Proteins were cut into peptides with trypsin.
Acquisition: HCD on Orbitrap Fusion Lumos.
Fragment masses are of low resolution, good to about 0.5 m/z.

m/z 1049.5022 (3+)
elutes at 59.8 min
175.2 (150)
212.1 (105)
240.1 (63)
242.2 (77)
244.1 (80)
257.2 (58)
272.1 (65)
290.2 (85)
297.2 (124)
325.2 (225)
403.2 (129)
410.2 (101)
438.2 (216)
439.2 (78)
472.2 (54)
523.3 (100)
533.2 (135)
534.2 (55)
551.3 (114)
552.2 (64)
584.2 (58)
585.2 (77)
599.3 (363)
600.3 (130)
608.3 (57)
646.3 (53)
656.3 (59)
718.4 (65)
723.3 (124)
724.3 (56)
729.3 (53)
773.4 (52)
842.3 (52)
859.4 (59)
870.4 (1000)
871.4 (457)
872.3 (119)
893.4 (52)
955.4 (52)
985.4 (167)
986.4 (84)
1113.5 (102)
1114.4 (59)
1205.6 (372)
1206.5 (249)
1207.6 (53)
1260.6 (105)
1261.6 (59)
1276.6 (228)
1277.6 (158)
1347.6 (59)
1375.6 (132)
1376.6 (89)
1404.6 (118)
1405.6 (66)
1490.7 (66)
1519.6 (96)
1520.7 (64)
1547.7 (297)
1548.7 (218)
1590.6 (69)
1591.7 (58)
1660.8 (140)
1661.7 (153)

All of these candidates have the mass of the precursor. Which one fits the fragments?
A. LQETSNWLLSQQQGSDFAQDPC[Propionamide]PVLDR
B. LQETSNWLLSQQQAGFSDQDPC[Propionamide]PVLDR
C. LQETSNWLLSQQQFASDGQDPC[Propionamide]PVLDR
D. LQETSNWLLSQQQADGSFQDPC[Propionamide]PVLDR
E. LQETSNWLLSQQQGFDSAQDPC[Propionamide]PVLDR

D. In terms of matched b and y ions, the counts are 13 for A, 13 for B, 12 for C, 16 for D and 12 for E.

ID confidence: probable
Ion assignments: 175.2 = y1, 290.2 = y2, 403.2 = y3, 599.3 = y5, 773.4 = y6, 870.4 = y7, 985.4 = y8, 1113.5 = y9, 1260.6 = y10, 1347.6 = y11, 1404.6 = y12, 1519.6 = y13, 1590.6 = y14, 242.2 = b2, 472.2 = b4, 859.4 = b7, 272.1 = y2-H2O, 656.3 = b6-NH3, 842.3 = b7-NH3, 955.4 = b8-NH3, 600.3 = y5 iso1, 871.4 = y7 iso1, 986.4 = y8 iso1, 1114.4 = y9 iso1, 1261.6 = y10 iso1, 1405.6 = y12 iso1, 1520.7 = y13 iso1, 1591.7 = y14 iso1